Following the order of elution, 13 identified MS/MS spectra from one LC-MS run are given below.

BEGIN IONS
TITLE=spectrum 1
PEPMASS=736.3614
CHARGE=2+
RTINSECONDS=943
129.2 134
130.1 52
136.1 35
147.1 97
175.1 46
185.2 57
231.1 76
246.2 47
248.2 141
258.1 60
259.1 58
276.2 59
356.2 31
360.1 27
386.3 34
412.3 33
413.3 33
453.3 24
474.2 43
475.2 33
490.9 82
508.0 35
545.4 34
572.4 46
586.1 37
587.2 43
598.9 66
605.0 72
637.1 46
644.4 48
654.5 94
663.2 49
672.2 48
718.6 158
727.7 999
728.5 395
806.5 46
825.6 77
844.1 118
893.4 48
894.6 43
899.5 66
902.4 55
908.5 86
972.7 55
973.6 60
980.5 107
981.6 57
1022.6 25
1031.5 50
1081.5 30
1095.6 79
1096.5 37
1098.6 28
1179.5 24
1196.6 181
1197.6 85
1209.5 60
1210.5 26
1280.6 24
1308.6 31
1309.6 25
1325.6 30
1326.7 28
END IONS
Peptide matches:
  QFTDSSFREQVK [0.99]
Chemical formula: C64H98N18O22
Share of listed intensity explained: 56%
Cleavages seen: 8 of 11
Protein: Ceruloplasmin (Cp, Q61147)
Protein positions: 781-792
Taxon: Mus musculus
Observed mass: 1470.708 Da
What each peak is: y1-H2O = 129.2 | y1 = 147.1 | y2 = 246.2 | a2 = 248.2 | b2-H2O = 258.1 | b2 = 276.2 | y3-H2O = 356.2 | b3-NH3 = 360.1 | b4-H2O = 474.2 | y8²⁺ = 490.9 | y10²⁺ = 598.9 | b11-H2O²⁺ = 654.5 | precursor-H2O²⁺ = 727.7 | y6 = 806.5 | y7 = 893.4 | y8 = 980.5 | y8 iso1 = 981.6 | b9-NH3 = 1081.5 | y9 = 1095.6 | y9 iso1 = 1096.5 | b9 = 1098.6 | y10-NH3 = 1179.5 | y10 = 1196.6 | y10 iso1 = 1197.6 | b10-NH3 = 1209.5 | b10-NH3 iso1 = 1210.5 | b11-NH3 = 1308.6 | b11-NH3 iso1 = 1309.6 | b11 = 1325.6

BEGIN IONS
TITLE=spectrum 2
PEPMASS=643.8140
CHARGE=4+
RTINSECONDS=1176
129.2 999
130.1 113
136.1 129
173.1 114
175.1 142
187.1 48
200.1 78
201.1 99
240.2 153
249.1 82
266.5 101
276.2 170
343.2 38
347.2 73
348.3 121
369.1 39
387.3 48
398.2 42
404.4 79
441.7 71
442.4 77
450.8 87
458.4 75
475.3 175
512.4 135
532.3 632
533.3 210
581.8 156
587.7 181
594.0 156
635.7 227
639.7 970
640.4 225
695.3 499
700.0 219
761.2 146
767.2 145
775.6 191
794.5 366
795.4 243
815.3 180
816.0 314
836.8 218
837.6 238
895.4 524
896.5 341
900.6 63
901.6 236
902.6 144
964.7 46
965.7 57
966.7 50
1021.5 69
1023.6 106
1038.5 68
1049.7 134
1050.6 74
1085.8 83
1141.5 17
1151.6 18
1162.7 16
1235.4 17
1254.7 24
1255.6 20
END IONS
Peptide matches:
  KFQAPAKESCVECQKTVYPMER [0.99]
Chemical formula: C111H178N30O34S3
Share of listed intensity explained: 49%
Cleavages seen: 14 of 21
Protein: LIM domain and actin-binding protein 1 (Lima1, Q9ERG0)
Protein positions: 379-400
Taxon: Mus musculus
Observed mass: 2571.227 Da
What each peak is: Y immonium = 136.1 | y1 = 175.1 | b2 = 276.2 | y5²⁺ = 348.3 | b3-NH3 = 387.3 | b3 = 404.4 | b8²⁺ = 450.8 | b4-NH3 = 458.4 | b4 = 475.3 | y8²⁺ = 512.4 | y4 = 532.3 | y4 iso1 = 533.3 | y5 = 695.3 | y18³⁺ = 700.0 | b14²⁺ = 775.6 | y6 = 794.5 | y6 iso1 = 795.4 | y14²⁺ = 836.8 | y7 = 895.4 | y7 iso1 = 896.5 | b8 = 900.6 | y15²⁺ = 901.6 | y16²⁺ = 965.7 | b18²⁺ = 1021.5 | y8 = 1023.6 | y18²⁺ = 1049.7 | y9 = 1151.6 | y10 = 1254.7 | y10 iso1 = 1255.6

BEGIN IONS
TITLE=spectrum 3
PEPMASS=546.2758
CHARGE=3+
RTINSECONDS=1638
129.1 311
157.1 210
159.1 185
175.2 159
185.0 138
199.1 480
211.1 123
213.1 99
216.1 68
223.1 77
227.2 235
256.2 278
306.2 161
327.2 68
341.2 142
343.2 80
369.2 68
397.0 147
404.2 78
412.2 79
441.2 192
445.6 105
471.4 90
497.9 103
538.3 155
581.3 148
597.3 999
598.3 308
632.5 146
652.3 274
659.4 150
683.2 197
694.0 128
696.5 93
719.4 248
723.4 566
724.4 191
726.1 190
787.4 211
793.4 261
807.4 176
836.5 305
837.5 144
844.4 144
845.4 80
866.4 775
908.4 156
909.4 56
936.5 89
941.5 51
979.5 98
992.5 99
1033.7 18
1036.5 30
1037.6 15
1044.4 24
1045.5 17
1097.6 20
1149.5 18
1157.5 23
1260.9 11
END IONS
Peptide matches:
  GSQTNLKDPVGVYCR [0.99]
Chemical formula: C69H113N21O23S
Share of listed intensity explained: 33%
Cleavages seen: 10 of 14
Protein: Kinesin-like protein KIF23 (Kif23, E9Q5G3)
Protein positions: 17-31
Taxon: Mus musculus
Observed mass: 1635.806 Da
What each peak is: y1-H2O = 157.1 | y1 = 175.2 | b3-NH3 = 256.2 | y3 = 441.2 | b9²⁺ = 471.4 | y5 = 597.3 | y5 iso1 = 598.3 | y11²⁺ = 632.5 | y12²⁺ = 683.2 | y7 = 793.4 | b8 = 844.4 | b8 iso1 = 845.4 | y8 = 908.4 | y8 iso1 = 909.4 | b9 = 941.5 | y9 = 1036.5 | y9 iso1 = 1037.6 | b11 = 1097.6

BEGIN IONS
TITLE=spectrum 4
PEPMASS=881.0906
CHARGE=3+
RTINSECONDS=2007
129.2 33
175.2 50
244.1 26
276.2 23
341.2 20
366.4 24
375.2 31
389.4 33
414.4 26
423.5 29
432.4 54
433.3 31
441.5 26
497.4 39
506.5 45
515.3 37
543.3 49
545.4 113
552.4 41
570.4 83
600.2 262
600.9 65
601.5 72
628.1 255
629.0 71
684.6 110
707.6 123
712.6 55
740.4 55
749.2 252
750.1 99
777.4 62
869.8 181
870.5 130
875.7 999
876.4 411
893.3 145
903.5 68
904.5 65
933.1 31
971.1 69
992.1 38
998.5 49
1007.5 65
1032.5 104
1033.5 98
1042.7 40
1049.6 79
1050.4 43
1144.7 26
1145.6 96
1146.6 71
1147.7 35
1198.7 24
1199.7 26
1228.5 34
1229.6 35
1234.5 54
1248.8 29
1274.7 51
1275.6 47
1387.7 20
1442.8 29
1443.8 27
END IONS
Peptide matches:
  EQREPHSFQDLEIENEDLREK [0.99]
Chemical formula: C111H173N33O42
Share of listed intensity explained: 32%
Cleavages seen: 11 of 20
Protein: Uveal autoantigen with coiled-coil domains and ankyrin repeats (Uaca, Q8CGB3)
Protein positions: 294-314
Taxon: Mus musculus
Observed mass: 2640.250 Da
What each peak is: y1-H2O = 129.2 | y2 = 276.2 | b6²⁺ = 389.4 | y3 = 432.4 | a4 = 515.3 | b4 = 543.3 | y4 = 545.4 | b9²⁺ = 570.4 | b10²⁺ = 628.1 | b11²⁺ = 684.6 | b12²⁺ = 749.2 | b6 = 777.4 | b14²⁺ = 869.8 | y7 = 903.5 | y15²⁺ = 933.1 | y8 = 1032.5 | y9 = 1145.6 | y9 iso1 = 1146.6 | y10 = 1274.7 | y10 iso1 = 1275.6 | y11 = 1387.7

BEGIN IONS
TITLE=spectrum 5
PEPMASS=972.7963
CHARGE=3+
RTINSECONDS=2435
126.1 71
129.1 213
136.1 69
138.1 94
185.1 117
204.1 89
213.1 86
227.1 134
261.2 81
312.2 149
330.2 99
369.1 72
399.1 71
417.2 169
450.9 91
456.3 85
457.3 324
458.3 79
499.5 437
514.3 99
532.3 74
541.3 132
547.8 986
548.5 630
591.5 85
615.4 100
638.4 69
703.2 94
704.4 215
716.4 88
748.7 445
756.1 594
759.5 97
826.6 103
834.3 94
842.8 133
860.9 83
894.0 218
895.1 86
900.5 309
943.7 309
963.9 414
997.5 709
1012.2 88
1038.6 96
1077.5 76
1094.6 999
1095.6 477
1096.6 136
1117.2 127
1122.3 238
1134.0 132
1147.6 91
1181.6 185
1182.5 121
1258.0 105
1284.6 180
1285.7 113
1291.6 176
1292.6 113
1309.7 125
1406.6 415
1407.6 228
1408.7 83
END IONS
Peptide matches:
  VIKEAYSGCSGPVDPECSPPPSTSAPVNK [0.99]
Chemical formula: C125H198N32O44S2
Share of listed intensity explained: 61%
Cleavages seen: 16 of 28
Protein: Actin filament-associated protein 1 (Afap1, Q80YS6)
Protein positions: 242-270
Taxon: Mus musculus
Observed mass: 2915.367 Da
What each peak is: y1-H2O = 129.1 | Y immonium = 136.1 | a2 = 185.1 | b2 = 213.1 | y2 = 261.2 | y9²⁺ = 450.9 | y4 = 457.3 | y4 iso1 = 458.3 | y10²⁺ = 499.5 | b5 = 541.3 | y11²⁺ = 547.8 | b11²⁺ = 548.5 | y12²⁺ = 591.5 | y6 = 615.4 | b6 = 704.4 | y7 = 716.4 | y15²⁺ = 756.1 | y9 = 900.5 | y10 = 997.5 | b10 = 1038.6 | y11 = 1094.6 | y12 = 1181.6 | y12 iso1 = 1182.5 | y13 = 1284.6 | y13 iso1 = 1285.7 | b13 = 1291.6 | b13 iso1 = 1292.6 | b14 = 1406.6 | b14 iso1 = 1407.6

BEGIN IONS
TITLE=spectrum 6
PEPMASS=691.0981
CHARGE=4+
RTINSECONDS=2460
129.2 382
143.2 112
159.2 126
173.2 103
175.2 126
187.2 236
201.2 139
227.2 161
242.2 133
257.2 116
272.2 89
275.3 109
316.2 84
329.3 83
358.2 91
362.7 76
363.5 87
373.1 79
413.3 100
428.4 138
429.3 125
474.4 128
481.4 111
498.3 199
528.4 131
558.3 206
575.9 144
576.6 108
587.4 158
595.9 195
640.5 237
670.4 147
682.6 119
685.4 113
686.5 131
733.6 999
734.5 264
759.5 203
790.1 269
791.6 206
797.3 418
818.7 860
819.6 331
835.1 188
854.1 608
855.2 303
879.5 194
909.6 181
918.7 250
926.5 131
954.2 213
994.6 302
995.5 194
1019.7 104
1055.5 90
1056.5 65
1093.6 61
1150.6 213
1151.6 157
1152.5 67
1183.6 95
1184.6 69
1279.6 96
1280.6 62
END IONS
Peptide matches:
  LKQQPEMAEAGLGEEGVDYELAQKK [0.99]
Chemical formula: C119H193N31O42S
Share of listed intensity explained: 61%
Cleavages seen: 17 of 24
Protein: Protein Shroom4 (Shroom4, Q1W617)
Protein positions: 1272-1296
Taxon: Mus musculus
Observed mass: 2760.363 Da
What each peak is: y1-H2O = 129.2 | b2 = 242.2 | y2-H2O = 257.2 | y2 = 275.3 | b6²⁺ = 362.7 | b7²⁺ = 428.4 | y4 = 474.4 | b4 = 498.3 | b9²⁺ = 528.4 | y10²⁺ = 575.9 | y5 = 587.4 | y11²⁺ or b12-NH3²⁺ = 640.5 | y13²⁺ = 733.6 | y14²⁺ = 790.1 | y15²⁺ = 818.7 | b16²⁺ = 835.1 | y16²⁺ = 854.1 | y7 = 879.5 | y17-H2O²⁺ or b8-NH3 = 909.6 | y17²⁺ = 918.7 | b8 = 926.5 | y18²⁺ = 954.2 | y8 = 994.6 | y8 iso1 = 995.5 | y19²⁺ = 1019.7 | b9 = 1055.5 | b9 iso1 = 1056.5 | y9 = 1093.6 | y10 = 1150.6 | y10 iso1 = 1151.6 | b11 = 1183.6 | b11 iso1 = 1184.6 | y11 = 1279.6 | y11 iso1 = 1280.6

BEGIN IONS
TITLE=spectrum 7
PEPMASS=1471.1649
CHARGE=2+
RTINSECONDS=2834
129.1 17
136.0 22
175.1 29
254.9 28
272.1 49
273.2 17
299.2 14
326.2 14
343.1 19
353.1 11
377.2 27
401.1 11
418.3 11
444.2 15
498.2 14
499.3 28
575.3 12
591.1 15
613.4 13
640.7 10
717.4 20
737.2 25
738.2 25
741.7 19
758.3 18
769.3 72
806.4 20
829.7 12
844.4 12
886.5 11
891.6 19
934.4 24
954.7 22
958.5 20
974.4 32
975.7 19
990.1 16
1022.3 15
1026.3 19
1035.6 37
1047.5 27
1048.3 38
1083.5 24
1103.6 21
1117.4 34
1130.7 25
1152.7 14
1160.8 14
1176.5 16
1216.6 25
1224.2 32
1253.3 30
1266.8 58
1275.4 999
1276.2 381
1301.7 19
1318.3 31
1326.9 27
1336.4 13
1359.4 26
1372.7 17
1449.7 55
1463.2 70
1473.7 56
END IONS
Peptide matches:
  GGYDGYRPSFSNTPNSGYSQSQFTAPR [0.90]
Chemical formula: C128H181N37O44
Share of listed intensity explained: 43%
Cleavages seen: 6 of 26
Protein: Caprin-1 (Caprin1, Q60865)
Protein positions: 632-658
Taxon: Mus musculus
Observed mass: 2940.315 Da
What each peak is: Y immonium = 136.0 | y1 = 175.1 | y2 = 272.1 | b7 = 769.3 | y7 = 806.4 | y8 = 934.4 | b10-NH3 = 1083.5 | y23²⁺ = 1275.4

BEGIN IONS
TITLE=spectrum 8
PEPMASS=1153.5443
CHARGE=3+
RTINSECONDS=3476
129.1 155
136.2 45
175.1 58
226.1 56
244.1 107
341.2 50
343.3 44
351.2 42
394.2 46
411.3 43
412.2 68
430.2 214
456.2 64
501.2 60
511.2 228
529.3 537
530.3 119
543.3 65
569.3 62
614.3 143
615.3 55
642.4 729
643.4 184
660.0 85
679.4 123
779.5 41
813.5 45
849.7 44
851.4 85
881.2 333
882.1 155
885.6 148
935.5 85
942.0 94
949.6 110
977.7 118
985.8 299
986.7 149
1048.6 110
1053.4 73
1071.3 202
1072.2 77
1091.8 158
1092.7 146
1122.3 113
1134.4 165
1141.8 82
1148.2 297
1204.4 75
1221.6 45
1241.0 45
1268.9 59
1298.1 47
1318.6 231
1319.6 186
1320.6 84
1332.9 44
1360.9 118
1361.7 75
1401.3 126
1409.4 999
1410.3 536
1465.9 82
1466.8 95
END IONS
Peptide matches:
  ADDKVLPGQQYVYVLHANEPSPGEGDSNCVTR [0.99]
Chemical formula: C148H228N42O52S
Share of listed intensity explained: 59%
Cleavages seen: 16 of 31
Protein: Ceruloplasmin (Cp, Q61147)
Protein positions: 145-176
Taxon: Mus musculus
Observed mass: 3457.611 Da
What each peak is: Y immonium = 136.2 | y1 = 175.1 | b4-H2O = 412.2 | b4 = 430.2 | a5 = 501.2 | b5-H2O = 511.2 | b5 = 529.3 | b5 iso1 = 530.3 | a6 = 614.3 | b6 = 642.4 | b6 iso1 = 643.4 | y13²⁺ = 660.0 | y6 = 679.4 | b8-NH3 = 779.5 | y8 = 851.4 | y17²⁺ = 885.6 | y18²⁺ = 942.0 | b17²⁺ = 949.6 | y27³⁺ = 977.7 | y29³⁺ = 1053.4 | b19²⁺ = 1071.3 | y30³⁺ = 1091.8 | y11 = 1134.4 | y22²⁺ = 1204.4 | y12 = 1221.6 | y13 = 1318.6 | y13 iso1 = 1319.6 | y25²⁺ = 1360.9 | y26²⁺ = 1409.4 | y27²⁺ = 1465.9

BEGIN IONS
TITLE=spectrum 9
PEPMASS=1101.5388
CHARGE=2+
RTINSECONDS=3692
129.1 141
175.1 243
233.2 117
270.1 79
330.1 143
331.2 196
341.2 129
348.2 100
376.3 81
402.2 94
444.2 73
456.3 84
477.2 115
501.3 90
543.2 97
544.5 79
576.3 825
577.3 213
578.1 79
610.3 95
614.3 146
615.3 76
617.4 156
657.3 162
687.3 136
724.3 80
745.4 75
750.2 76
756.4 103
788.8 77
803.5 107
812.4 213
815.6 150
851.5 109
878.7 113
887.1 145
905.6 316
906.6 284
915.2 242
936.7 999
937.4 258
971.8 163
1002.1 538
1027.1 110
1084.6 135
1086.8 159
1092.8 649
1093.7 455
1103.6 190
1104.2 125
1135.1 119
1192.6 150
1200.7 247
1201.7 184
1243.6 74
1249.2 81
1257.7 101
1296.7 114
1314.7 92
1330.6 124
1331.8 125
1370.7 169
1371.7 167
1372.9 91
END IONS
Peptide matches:
  SQDVAWQPLSLAGSADGMGRR [0.90]
Chemical formula: C92H148N30O31S
Share of listed intensity explained: 38%
Cleavages seen: 8 of 20
Protein: Ubiquitin carboxyl-terminal hydrolase 54 (Usp54, Q8BL06)
Protein positions: 1289-1309
Taxon: Mus musculus
Observed mass: 2201.063 Da
What each peak is: y1 = 175.1 | b3 or y2 = 331.2 | a4 = 402.2 | b5 = 501.3 | y5 = 576.3 | y5 iso1 = 577.3 | b6 = 687.3 | y7-NH3 = 745.4 | b7 = 815.6 | y16²⁺ = 851.5 | y17²⁺ = 887.1 | y18²⁺ = 936.7 | precursor-H2O²⁺ = 1092.8 | b12 = 1296.7 | y14-NH3 = 1370.7 | y14-NH3 iso1 = 1371.7

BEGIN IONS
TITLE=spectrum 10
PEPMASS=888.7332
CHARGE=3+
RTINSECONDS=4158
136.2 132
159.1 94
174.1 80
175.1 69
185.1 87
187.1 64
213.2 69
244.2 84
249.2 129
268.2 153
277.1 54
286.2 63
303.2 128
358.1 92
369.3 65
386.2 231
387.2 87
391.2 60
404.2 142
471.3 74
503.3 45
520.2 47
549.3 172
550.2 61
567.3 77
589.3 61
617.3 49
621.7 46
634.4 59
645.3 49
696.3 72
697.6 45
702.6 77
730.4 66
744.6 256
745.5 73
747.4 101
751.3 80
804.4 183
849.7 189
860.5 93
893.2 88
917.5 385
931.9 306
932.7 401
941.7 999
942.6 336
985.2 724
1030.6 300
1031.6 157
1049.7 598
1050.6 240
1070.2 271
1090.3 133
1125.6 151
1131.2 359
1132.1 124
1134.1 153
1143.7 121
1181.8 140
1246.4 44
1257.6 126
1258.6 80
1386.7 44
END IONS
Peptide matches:
  [+42.0106]-METYESPSPLPREPAGEAMMENR [0.99]
Chemical formula: C111H174N30O40S3
Share of listed intensity explained: 49%
Cleavages seen: 10 of 22
Protein: Microprocessor complex subunit DGCR8 (Dgcr8, Q9EQM6)
Protein positions: 1-23
Taxon: Mus musculus
Observed mass: 2663.178 Da
What each peak is: Y immonium = 136.2 | b1 = 174.1 | b2 = 303.2 | b3-H2O = 386.2 | b3-H2O iso1 = 387.2 | b3 = 404.2 | y4 = 549.3 | y4 iso1 = 550.2 | b4 = 567.3 | b5 = 696.3 | y13²⁺ = 744.6 | y6 = 751.3 | y15²⁺ = 849.7 | y16²⁺ or b16²⁺ = 893.2 | y17-H2O²⁺ = 932.7 | y17²⁺ = 941.7 | y18²⁺ = 985.2 | y19²⁺ = 1049.7 | y20²⁺ = 1131.2 | y21²⁺ = 1181.8

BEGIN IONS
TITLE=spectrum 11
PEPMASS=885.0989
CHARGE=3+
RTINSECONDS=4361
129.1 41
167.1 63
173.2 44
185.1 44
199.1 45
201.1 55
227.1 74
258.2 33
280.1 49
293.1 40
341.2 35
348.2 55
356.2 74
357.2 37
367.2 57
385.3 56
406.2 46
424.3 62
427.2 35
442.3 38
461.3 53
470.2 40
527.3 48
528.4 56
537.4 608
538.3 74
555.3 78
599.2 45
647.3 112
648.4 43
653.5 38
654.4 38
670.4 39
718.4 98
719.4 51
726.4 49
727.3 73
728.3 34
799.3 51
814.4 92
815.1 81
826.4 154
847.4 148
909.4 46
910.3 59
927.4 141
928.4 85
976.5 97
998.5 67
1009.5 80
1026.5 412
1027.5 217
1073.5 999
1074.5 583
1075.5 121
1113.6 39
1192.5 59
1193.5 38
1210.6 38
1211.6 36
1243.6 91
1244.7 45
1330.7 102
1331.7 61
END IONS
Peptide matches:
  VTPDQEEQVPSISGLPEEAGELSGGK [0.99]
Chemical formula: C112H181N29O45
Share of listed intensity explained: 73%
Cleavages seen: 15 of 25
Protein: Pleckstrin homology domain-containing family G member 3 (Plekhg3, Q4VAC9)
Protein positions: 1072-1097
Taxon: Mus musculus
Observed mass: 2652.275 Da
What each peak is: y1-H2O = 129.1 | a2 = 173.2 | b2 = 201.1 | b3-H2O = 280.1 | y4 = 348.2 | y9²⁺ = 424.3 | y5 = 461.3 | y11²⁺ = 537.4 | y7 = 647.3 | y7 iso1 = 648.4 | b6 = 670.4 | y8 = 718.4 | y8 iso1 = 719.4 | b7 = 799.3 | y17²⁺ = 814.4 | y9 = 847.4 | b8-H2O = 909.4 | b8-NH3 = 910.3 | b8 = 927.4 | b8 iso1 = 928.4 | y10 = 976.5 | b9-NH3 = 1009.5 | b9 = 1026.5 | b9 iso1 = 1027.5 | y11 = 1073.5 | y11 iso1 = 1074.5 | b11-H2O = 1192.5 | b11 = 1210.6 | b11 iso1 = 1211.6 | y13 = 1243.6 | y13 iso1 = 1244.7 | y14 = 1330.7 | y14 iso1 = 1331.7

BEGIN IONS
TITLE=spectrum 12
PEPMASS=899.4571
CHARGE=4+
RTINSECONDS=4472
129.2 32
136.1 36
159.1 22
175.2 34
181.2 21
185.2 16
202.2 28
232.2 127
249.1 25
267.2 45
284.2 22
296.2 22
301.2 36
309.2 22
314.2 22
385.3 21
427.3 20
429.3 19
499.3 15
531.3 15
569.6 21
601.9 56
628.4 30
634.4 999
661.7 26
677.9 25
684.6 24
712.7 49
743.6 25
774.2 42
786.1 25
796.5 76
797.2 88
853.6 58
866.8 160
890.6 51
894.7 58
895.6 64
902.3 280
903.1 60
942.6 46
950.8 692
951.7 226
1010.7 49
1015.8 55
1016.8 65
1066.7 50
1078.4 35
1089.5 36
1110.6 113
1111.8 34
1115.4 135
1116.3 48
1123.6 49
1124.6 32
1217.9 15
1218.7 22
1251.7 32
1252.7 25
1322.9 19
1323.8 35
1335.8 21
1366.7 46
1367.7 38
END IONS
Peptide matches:
  NSVQPSHLFIQDPTMPPNPAPNPLTQLEEARR [0.99]
Chemical formula: C157H248N46O49S
Share of listed intensity explained: 55%
Cleavages seen: 12 of 31
Protein: Axin-1 (Axin1, O35625)
Protein positions: 682-713
Taxon: Mus musculus
Observed mass: 3593.799 Da
What each peak is: y1 = 175.2 | b2 = 202.2 | b3-NH3 = 284.2 | b3 = 301.2 | y2-NH3 = 314.2 | b4 = 429.3 | y4 = 531.3 | y17³⁺ = 634.4 | y14²⁺ = 796.5 | y16²⁺ = 902.3 | y17²⁺ = 950.8 | b9 = 1010.7 | y19²⁺ = 1066.7 | y9 or y20²⁺ = 1115.4 | b10 = 1123.6 | b10 iso1 = 1124.6 | b11 = 1251.7 | b11 iso1 = 1252.7

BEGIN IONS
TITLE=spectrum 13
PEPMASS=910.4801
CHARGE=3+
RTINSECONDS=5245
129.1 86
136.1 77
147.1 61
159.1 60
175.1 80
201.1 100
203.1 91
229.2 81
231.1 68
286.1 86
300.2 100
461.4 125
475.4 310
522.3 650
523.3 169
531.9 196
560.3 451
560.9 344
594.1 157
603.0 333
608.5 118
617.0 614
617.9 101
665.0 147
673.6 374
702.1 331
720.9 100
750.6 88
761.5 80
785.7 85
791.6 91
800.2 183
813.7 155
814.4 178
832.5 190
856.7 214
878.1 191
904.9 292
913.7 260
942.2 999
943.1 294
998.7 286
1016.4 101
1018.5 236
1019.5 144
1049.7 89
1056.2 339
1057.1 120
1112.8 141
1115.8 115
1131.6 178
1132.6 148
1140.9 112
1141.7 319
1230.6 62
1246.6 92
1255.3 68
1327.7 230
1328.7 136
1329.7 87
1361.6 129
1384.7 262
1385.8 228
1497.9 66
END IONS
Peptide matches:
  QRGPDEEHLGILGPVIWAEVGDTIK [0.99]
Chemical formula: C122H193N33O38
Share of listed intensity explained: 42%
Cleavages seen: 13 of 24
Protein: Ceruloplasmin (Cp, Q61147)
Protein positions: 437-461
Taxon: Mus musculus
Observed mass: 2728.418 Da
What each peak is: y1-H2O = 129.1 | y1 = 147.1 | W immonium = 159.1 | b8²⁺ = 475.4 | b9²⁺ = 531.9 | b10²⁺ = 560.3 | b11²⁺ = 617.0 | b12²⁺ = 673.6 | b13²⁺ = 702.1 | b14²⁺ = 750.6 | y7 = 761.5 | b15²⁺ = 800.2 | y8-H2O = 814.4 | y8 = 832.5 | b16²⁺ = 856.7 | y9 = 1018.5 | y9 iso1 = 1019.5 | b19²⁺ = 1049.7 | y10 = 1131.6 | y10 iso1 = 1132.6 | y11 = 1230.6 | y12 = 1327.7 | y12 iso1 = 1328.7 | y13 = 1384.7 | y13 iso1 = 1385.8 | y14 = 1497.9

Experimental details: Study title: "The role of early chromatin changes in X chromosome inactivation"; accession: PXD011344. The biological source of the sample is Mus musculus. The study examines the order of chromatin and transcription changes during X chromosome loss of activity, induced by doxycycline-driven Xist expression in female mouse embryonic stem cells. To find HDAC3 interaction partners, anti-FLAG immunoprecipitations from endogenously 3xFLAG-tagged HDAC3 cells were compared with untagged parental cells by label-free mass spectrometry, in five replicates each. Sample details: strain: TX1072 female embryonic stem cell line or derived clone; material: embryonic stem cell nuclear extract; extract: anti-FLAG immunoprecipitation, on-bead digest. Cleaved with trypsin. Fragmentation: HCD; instrument: Orbitrap Fusion. MS2 resolution: low (0.5 m/z tolerance).